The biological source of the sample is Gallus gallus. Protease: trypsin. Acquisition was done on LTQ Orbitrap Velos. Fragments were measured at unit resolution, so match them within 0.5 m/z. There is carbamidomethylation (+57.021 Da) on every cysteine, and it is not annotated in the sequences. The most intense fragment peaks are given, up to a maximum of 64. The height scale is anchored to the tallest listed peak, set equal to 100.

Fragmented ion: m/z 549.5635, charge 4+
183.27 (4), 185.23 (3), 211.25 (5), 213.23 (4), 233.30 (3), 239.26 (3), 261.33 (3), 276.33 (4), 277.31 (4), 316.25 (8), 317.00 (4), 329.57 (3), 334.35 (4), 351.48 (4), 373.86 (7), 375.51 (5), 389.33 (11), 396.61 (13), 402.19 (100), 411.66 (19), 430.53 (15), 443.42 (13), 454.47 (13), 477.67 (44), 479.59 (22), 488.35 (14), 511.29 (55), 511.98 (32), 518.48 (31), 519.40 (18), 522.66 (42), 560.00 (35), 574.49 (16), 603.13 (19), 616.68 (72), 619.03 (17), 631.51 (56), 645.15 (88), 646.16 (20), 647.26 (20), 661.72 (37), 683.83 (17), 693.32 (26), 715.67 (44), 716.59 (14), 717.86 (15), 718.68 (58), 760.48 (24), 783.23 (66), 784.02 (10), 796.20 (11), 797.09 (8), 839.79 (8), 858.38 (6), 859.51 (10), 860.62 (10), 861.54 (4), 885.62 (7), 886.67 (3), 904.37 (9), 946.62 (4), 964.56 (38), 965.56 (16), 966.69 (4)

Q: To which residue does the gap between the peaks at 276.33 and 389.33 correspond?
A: Peak-to-peak difference 113.00; matches leucine or isoleucine (L/I), residue mass 113.08.

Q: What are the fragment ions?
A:
y2 276.33
y3 389.33
y4 518.48
y5 631.51
y5^2 316.25
y6 760.48
y7^2 454.47
y8 964.56
b9^2 511.29
b10^2 560.00
b11^2 616.68
b11^3 411.66
b12^2 645.15
b12^3 430.53
b13^2 718.68
b13^3 479.59
b14^2 783.23
b14^3 522.66
b15^2 839.79
b16^2 904.37
y8-18 946.62
y8 13C 965.56

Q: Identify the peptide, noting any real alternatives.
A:
1. KPPVKELTQPIGFELEIEK (confidence 0.99)

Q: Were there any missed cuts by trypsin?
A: 1, after K5.